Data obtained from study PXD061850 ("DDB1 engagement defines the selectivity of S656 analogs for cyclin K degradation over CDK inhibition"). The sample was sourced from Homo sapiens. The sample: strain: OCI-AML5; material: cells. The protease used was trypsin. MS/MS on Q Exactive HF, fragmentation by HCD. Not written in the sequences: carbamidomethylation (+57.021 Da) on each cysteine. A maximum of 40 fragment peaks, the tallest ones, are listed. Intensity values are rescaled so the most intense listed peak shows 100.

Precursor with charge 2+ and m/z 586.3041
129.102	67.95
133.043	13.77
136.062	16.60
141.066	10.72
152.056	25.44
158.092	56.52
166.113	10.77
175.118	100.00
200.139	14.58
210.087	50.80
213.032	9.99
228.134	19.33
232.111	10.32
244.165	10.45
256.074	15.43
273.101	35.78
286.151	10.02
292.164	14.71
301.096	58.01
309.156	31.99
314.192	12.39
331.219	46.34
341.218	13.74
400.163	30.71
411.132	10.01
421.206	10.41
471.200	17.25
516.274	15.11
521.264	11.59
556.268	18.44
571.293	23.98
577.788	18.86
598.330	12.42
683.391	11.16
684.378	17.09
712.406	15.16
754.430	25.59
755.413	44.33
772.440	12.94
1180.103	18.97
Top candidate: (+26.02)-NCVAIAADRR
Conf.: fairly high
Modifications: an acetaldehyde adduct on the N-terminus
Error: +0.7 ppm
Bond coverage: 6 of 9
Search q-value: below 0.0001
Taxon: Homo sapiens
Order not fixed by the main ion series: I5-D8
Ion assignments:
129.102	67.95 <none>
133.043	13.77 <immonium C(cam)>
136.062	16.60 <none>
141.066	10.72 <b1>
152.056	25.44 <none>
158.092	56.52 <y1-NH3>
166.113	10.77 <none>
175.118	100.00 <y1>
200.139	14.58 <none>
210.087	50.80 <none>
213.032	9.99 <none>
228.134	19.33 <none>
232.111	10.32 <none>
244.165	10.45 <none>
256.074	15.43 <none>
273.101	35.78 <a2>
286.151	10.02 <y5-NH3++>
292.164	14.71 <none>
301.096	58.01 <b2>
309.156	31.99 <none>
314.192	12.39 <y2-NH3>
331.219	46.34 <y2>
341.218	13.74 <none>
400.163	30.71 <b3>
411.132	10.01 <none>
421.206	10.41 <none>
471.200	17.25 <b4>
516.274	15.11 <y9++>
521.264	11.59 <none>
556.268	18.44 <none>
571.293	23.98 <y5-NH3>
577.788	18.86 <precursor-NH3++>
598.330	12.42 <none>
683.391	11.16 <y6-H2O>
684.378	17.09 <y6-NH3>
712.406	15.16 <none>
754.430	25.59 <y7-H2O>
755.413	44.33 <y7-NH3>
772.440	12.94 <y7>
1180.103	18.97 <none>